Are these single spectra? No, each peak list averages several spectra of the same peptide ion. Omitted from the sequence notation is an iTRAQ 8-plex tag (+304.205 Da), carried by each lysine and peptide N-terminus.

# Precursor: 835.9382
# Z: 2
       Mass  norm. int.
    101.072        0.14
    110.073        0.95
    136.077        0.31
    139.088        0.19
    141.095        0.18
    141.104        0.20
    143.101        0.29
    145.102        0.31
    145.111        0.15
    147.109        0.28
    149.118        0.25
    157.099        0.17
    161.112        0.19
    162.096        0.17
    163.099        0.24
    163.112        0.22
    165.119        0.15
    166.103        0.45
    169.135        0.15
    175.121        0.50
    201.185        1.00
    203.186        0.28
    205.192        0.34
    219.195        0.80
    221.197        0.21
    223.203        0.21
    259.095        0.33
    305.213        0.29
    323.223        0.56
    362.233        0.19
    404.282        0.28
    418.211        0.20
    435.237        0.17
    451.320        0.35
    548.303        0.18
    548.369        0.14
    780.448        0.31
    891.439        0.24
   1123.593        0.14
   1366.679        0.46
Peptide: GADEVDVVFPYR - very likely
PTMs: only the fixed ones
Formula: C69[13C]7H115N18[15N]O23
Calculated monoisotopic mass: 1669.8618 Da
Explained intensity: 21%
Backbone bonds with an ion: 5 of 11
Organism: Escherichia coli
Identified fragments:
| m/z | ion |
|---|---|
| 136.077 | Y immonium |
| 175.121 | y1 |
| 305.213 | tag ion |
| 362.233 | b1 |
| 418.211 | y3-NH3 |
| 435.237 | y3 |
| 548.303 | b3 |
| 780.448 | y6 |
| 891.439 | b6 |
| 1123.593 | y9 |

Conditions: The sample was taken from Escherichia coli. The method of fragmentation was HCD.